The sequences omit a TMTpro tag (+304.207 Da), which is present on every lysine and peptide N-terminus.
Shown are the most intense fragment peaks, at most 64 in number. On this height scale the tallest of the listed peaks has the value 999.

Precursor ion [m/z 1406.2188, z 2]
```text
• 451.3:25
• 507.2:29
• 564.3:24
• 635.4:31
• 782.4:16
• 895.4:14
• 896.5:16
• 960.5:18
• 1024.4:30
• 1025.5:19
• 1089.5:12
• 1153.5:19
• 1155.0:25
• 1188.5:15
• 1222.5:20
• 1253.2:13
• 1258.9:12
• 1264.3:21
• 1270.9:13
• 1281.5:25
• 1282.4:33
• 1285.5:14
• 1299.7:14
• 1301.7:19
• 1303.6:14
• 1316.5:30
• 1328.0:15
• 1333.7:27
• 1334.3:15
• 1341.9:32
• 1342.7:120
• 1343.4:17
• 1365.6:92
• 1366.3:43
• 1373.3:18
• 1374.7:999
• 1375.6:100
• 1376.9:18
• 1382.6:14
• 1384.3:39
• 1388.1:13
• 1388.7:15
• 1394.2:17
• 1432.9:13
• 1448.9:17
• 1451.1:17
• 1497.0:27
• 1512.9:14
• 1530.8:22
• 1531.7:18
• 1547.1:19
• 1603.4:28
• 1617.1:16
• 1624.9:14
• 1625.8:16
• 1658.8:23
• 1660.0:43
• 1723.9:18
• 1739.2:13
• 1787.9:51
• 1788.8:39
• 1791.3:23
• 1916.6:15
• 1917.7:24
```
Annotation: 451.3 = y1 +K, 564.3 = y2 +L, 635.4 = y3 +A, 1281.5 = y8, 507.2 = b2 +SD, 1316.5 = b8, 1530.8 = b10 +TL, 1658.8 = b11 +Q, 1531.7 = b10 isotope
Peptide candidates: {"SDLEM(+15.99)QYETLQEELM(+15.99)ALK": "90%"}
Chemical formula: C109[13C]14H201N23[15N]4O42S2 | Monoisotopic mass: 2810.4215 Da | Error: +0.6 ppm | Share of listed intensity explained: 9% | Cleavages seen: 7 of 17 | Protein: Keratin, type I cytoskeletal 9 (KRT9, P35527) | Protein positions: 272-289 | Taxon: Homo sapiens | Order not shown by the fragments: S1-D2, L3-E8, T9-L10, E12-M15

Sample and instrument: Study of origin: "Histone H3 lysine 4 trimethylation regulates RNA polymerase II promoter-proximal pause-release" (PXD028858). The analysed material came from Mus musculus. Proteolysis: trypsin. How were the spectra acquired? On Orbitrap Fusion Lumos, using CID. Fragment masses are of low resolution, good to about 0.5 m/z.